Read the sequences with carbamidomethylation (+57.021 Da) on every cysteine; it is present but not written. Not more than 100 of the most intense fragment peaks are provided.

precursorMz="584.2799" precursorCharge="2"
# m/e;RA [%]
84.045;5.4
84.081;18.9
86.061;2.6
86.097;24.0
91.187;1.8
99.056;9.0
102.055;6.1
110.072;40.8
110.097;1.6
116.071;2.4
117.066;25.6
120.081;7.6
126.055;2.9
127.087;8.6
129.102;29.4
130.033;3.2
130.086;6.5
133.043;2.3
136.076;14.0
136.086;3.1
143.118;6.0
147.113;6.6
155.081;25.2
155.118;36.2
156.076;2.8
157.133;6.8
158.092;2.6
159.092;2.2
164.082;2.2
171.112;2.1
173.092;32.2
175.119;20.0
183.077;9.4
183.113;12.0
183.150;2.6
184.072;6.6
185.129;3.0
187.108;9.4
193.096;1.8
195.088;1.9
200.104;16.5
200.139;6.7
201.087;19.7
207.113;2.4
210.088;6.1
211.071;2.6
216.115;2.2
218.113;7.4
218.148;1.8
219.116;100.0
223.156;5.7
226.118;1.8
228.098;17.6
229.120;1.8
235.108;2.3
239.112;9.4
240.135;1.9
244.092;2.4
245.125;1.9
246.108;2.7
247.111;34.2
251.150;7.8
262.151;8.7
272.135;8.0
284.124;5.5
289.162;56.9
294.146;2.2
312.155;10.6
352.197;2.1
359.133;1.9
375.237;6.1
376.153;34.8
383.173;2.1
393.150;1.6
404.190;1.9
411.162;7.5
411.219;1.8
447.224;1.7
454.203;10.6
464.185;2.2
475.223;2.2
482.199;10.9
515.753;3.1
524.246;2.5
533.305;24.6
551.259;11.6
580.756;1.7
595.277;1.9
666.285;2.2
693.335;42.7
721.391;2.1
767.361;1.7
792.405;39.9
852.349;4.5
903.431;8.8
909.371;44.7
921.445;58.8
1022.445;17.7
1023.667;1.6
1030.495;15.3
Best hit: M(+15.99)VEVCGTISR (prob. 0.99)
Modified residues: oxidation on M1; Chemical formula: C46H82N14O17S2; Monoisotopic mass: 1166.5424 Da; Mass error: +2.5 ppm; Intensity explained: 40%; Cleavages seen: 7 of 9; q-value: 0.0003; Residues the ladder does not order: M1-V2, G6-T7
Labelled peaks: 175.12 is y(1), 262.15 is y(2), 375.24 is y(3), 533.31 is y(5), 693.34 is y(6), 792.41 is y(7), 921.45 is y(8), 247.11 is b(2), 376.15 is b(3), 475.22 is b(4), 158.09 is y(1)-NH3, 245.13 is y(2)-NH3, 903.43 is y(8)-H2O, 183.11 is b(2)-CH4SO, 312.16 is b(3)-CH4SO, 219.12 is a(2), 84.05 is imm(E-H2O), 86.10 is imm(L/I), 102.06 is imm(E), 133.04 is imm(C(cam))

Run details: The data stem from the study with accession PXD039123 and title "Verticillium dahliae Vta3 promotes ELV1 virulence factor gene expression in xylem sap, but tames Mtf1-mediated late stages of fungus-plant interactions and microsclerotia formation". Species: Verticillium dahliae JR2. Sample details: strain: JR2; material: mycelium; medium: potato dextrose medium; time: 5 days growth; extract: GFP-Trap pull-down eluate. For digestion, trypsin was used. Instrument = Q Exactive HF. Where isotope peaks gave a fragment's charge, it was converted to its singly charged m/z.